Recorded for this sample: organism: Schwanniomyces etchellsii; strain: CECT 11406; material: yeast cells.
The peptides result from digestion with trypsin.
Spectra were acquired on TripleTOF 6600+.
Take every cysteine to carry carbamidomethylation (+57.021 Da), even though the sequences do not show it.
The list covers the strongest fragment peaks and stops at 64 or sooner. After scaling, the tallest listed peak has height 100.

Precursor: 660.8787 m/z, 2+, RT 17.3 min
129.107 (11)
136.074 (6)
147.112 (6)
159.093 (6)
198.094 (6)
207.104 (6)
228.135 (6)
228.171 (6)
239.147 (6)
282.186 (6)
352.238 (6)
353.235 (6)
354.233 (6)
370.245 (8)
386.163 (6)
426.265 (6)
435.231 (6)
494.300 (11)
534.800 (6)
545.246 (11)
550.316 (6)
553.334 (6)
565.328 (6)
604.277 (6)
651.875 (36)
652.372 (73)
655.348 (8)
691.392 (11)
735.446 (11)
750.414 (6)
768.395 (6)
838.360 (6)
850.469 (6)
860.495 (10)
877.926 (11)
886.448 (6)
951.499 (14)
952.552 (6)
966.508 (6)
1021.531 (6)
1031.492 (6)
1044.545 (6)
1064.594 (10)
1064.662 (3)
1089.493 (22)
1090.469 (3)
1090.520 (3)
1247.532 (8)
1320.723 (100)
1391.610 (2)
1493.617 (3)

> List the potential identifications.
QKITDQIAYLK 0.99

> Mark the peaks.
- 136.074: imm(Y)
- 147.112: y1+
- 239.147: b2-H2O+
- 352.238: b3-H2O+
- 370.245: b3+
- 494.300: y4+
- 651.875: p-H2O++
- 652.372: p-NH3++
- 735.446: y6+
- 850.469: y7+
- 951.499: y8+
- 1044.545: b9-NH3+
- 1064.594: y9+

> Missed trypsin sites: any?
The missed-cleavage count is 1, with no cut after K2.

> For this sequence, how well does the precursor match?
theoretical_mz=660.8797; error=-1.6 ppm.

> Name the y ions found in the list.
y1, y4, y6, y7, y8 and y9.